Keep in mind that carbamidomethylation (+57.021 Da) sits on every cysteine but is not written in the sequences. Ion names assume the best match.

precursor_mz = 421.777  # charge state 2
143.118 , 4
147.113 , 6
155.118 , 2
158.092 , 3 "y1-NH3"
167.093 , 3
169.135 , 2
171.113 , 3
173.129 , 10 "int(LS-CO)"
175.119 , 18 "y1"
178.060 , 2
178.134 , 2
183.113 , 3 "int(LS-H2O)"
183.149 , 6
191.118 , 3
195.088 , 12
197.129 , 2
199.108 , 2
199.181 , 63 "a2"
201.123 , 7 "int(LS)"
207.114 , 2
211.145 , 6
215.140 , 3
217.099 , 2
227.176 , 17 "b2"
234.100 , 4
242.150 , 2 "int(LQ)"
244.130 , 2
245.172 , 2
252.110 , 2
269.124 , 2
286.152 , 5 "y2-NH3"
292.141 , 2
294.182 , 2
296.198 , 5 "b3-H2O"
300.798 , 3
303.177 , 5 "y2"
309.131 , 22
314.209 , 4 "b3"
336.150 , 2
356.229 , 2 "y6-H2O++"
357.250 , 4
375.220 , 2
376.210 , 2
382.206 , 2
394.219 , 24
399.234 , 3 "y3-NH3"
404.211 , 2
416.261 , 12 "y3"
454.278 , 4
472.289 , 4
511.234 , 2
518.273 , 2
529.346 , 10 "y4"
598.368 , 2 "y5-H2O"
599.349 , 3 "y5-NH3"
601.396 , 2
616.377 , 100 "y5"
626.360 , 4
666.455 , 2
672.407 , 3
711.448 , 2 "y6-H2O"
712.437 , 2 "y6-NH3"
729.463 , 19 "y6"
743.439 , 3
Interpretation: LLSLLQR, probability 0.65; alternatively LLSILQR, probability 0.30
Precursor neutral mass: 841.539 Da

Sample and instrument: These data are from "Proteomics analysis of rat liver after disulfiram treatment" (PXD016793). The sample comes from Rattus norvegicus. Conditions of this sample: strain: Sprague-Dawley; material: liver; treatment: disulfiram; dose: 100 mg/kg body weight; medium: standard diet; time: 12 weeks. The digest was prepared with trypsin. Peptides were fragmented with HCD and the spectra were recorded on Q Exactive.